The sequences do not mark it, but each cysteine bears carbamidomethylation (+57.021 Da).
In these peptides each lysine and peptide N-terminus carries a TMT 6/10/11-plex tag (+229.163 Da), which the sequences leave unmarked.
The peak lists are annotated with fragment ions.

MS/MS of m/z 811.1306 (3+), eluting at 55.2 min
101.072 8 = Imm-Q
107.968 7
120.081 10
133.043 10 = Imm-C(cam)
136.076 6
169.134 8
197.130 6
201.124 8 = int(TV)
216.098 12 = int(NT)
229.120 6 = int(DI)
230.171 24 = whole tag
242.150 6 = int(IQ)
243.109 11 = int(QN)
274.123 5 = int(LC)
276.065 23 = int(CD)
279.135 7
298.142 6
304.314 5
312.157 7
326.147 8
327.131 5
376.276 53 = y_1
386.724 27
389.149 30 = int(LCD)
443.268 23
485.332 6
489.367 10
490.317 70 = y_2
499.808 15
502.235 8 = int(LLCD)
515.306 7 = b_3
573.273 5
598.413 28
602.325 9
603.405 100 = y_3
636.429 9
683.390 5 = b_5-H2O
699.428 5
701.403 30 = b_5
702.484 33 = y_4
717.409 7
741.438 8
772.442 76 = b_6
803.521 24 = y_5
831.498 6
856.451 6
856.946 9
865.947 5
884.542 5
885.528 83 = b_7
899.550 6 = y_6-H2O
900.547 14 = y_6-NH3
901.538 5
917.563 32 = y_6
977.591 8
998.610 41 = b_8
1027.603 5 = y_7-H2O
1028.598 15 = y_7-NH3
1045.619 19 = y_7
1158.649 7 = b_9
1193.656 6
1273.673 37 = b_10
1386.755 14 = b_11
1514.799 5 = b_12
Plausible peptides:
1. VDASVALLCDIQNTVINK (confident)
Mods: only the fixed ones
Elemental formula: C100[13C]8H185N25[15N]2O33S
Error: +5.8 ppm
Intensity explained: 75%
Cleavages seen: 14 of 17
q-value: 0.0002
Organism: Rattus norvegicus
Precursor neutral mass: 2430.370 Da

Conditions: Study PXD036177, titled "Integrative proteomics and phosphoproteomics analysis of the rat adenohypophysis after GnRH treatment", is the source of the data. The biological material was derived from Rattus norvegicus. Experimental condition: material: adenohypophysis; multiplexed conditions: negative control and GnRH (gonadorelin) treated. Proteins were proteolysed with trypsin. Instrument: Q Exactive HF (fragmentation by HCD).